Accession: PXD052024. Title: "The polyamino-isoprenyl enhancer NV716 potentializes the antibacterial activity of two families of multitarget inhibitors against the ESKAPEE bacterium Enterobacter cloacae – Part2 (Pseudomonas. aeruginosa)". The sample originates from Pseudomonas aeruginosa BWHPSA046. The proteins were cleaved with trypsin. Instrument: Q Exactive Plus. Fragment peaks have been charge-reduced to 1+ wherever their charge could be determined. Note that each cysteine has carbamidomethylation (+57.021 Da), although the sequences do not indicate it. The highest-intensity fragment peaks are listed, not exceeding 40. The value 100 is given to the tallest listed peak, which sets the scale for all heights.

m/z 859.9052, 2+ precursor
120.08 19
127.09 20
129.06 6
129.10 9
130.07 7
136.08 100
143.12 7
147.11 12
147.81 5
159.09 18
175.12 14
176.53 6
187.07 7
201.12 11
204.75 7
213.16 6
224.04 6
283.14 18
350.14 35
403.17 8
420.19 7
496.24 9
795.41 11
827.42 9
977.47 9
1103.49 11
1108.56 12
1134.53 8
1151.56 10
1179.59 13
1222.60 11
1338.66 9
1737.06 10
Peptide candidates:
- DAYFADLQK(carb)QYADK	90%
Modified residues: carbamylation on K9
Chemical formula: C77H111N19O26
Monoisotopic mass: 1717.7948 Da
Precursor error: +0.6 ppm
Explained intensity: 51%
Backbone bonds with an ion: 7 of 13
Observed mass: 1717.796 Da
Matched peaks:
y(1) +K 147.11
y(4) +YAD 496.24
y(6) +K(carb)Q 795.41
y(9) +DLQ 1151.56
y(10) +A 1222.60
b(2) +DA 187.07
b(3) +Y 350.14
y(1)-H2O 129.10
y(9)-NH3 1134.53
F immonium 120.08
Y immonium 136.08